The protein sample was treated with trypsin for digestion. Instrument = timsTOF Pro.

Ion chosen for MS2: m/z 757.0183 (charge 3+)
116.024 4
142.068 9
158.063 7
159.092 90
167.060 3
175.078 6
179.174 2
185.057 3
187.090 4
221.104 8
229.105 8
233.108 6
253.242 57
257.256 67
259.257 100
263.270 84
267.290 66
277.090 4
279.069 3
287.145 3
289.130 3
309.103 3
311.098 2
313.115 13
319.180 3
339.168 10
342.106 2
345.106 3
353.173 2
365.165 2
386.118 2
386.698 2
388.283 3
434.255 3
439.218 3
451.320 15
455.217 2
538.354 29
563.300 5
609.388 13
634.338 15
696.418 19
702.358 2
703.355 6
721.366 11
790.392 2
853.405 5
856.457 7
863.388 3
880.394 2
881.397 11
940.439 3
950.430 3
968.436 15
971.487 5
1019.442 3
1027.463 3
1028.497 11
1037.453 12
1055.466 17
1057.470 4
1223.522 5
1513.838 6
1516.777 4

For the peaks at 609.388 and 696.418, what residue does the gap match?
The gap comes to 87.030. The residue that fits is serine (S), residue mass 87.032.

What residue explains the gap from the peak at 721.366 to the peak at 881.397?
The two peaks differ by 160.031; this matches cysteine (C) with carbamidomethylation, residue mass 160.031.

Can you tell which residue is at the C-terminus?
Lysine (K).

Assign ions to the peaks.
- imm W, 159.092
- b1, 434.255
- y1, 451.320
- y2, 538.354
- b2, 563.300
- y3, 609.388
- b3, 634.338
- y4, 696.418
- b4-H2O, 703.355
- b4, 721.366
- a5, 853.405
- y5, 856.457
- b5-H2O, 863.388
- b5, 881.397
- a6, 940.439
- b6-H2O, 950.430
- b6, 968.436
- y6, 971.487
- a7, 1027.463
- y7, 1028.497
- b7-H2O, 1037.453
- b7, 1055.466
- b8-H2O, 1223.522

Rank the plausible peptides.
  [+304.2071]-EEASC[+57.0215]SSWGDC[+57.0215]SASK[+304.2071] (confidence 99%)

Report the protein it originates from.
Ubiquitin-like modifier-activating enzyme 6 (Uba6, A0A8C2LMY7), residues 13 to 27 (other genes whose proteins hold it: 1).

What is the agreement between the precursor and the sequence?
Calculated m/z: 757.0167; error: +2.1 ppm.